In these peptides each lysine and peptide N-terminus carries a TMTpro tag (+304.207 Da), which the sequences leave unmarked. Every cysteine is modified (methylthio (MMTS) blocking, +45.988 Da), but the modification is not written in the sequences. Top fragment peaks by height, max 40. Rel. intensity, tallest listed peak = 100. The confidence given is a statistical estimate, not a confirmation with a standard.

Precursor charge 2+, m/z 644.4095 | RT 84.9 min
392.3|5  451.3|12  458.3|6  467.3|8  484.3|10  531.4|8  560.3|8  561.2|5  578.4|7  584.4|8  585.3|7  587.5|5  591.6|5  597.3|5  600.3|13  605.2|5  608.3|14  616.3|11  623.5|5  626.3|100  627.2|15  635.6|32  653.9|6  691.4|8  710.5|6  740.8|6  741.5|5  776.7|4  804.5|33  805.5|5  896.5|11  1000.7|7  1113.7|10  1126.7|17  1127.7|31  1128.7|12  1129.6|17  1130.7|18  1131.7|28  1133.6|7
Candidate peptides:
1. SWLLPVIR [confident, 99%]
Mods: only the fixed ones
Molecular formula: C56[13C]7H103N13[15N]2O13
Share of listed intensity explained: 30%
Bond coverage: 6 of 7
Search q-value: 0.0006
From protein: RRP12-like protein (RRP12, Q5JTH9)
Taxon: Homo sapiens
Annotated peaks: b(1) at 392.3, y(4)-NH3 at 467.3, y(4) at 484.3, b(2)-H2O at 560.3, b(2) at 578.4, y(5) at 597.3, p-H2O++ at 635.6, b(3) at 691.4, y(6) at 710.5, b(4) at 804.5, b(4) isotope at 805.5, y(7) at 896.5, b(6) at 1000.7, b(7) at 1113.7

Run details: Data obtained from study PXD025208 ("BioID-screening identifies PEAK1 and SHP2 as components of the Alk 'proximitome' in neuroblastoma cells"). The biological material was derived from Homo sapiens. Sample conditions: strain: neuroblastoma cell line expressing inducible ALK-BirA*; material: cells; extract: streptavidin pull-down of biotinylated proteins. Protease used: trypsin. Mass spectrometer Orbitrap Fusion Lumos, fragmentation CID. Expect fragment mass errors of up to 0.5 m/z.